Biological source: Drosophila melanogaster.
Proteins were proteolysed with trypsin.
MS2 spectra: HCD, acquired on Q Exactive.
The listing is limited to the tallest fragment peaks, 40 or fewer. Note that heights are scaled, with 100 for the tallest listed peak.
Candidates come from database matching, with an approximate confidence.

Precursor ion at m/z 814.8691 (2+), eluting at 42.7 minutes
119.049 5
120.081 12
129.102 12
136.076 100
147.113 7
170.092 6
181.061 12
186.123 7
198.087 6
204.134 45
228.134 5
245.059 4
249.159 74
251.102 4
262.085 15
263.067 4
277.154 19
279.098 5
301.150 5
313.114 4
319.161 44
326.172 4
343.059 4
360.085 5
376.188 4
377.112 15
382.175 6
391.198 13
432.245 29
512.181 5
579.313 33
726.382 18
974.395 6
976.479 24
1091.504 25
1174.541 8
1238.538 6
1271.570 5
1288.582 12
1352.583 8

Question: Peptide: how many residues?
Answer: Peptide length = 13 residues.

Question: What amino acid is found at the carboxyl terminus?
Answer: K, lysine.

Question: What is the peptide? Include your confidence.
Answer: YLNM(ox)DYSFFLDGK
Assignment confidence: 99%

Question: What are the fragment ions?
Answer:
Imm-F 120.081
y1-H2O 129.102
Imm-Y 136.076
y1 147.113
y2-H2O 186.123
y2 204.134
internal LN 228.134
a2 249.159
internal YS 251.102
internal NM(ox) 262.085
internal M(ox)D 263.067
b2 277.154
internal DY 279.098
y3-H2O 301.150
y3 319.161
internal FLD 376.188
internal NM(ox)D 377.112
internal SFF 382.175
b3 391.198
y4 432.245
y5 579.313
y6 726.382
y8 976.479
y9 1091.504
y10-CH4SO 1174.541
y10 1238.538
y11-CH4SO 1288.582
y11 1352.583

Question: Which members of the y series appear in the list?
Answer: y1, y2, y3, y4, y5, y6, y8, y9, y10 and y11.

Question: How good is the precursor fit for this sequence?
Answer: The m/z calculates to 814.8687, so the error is +0.5 ppm.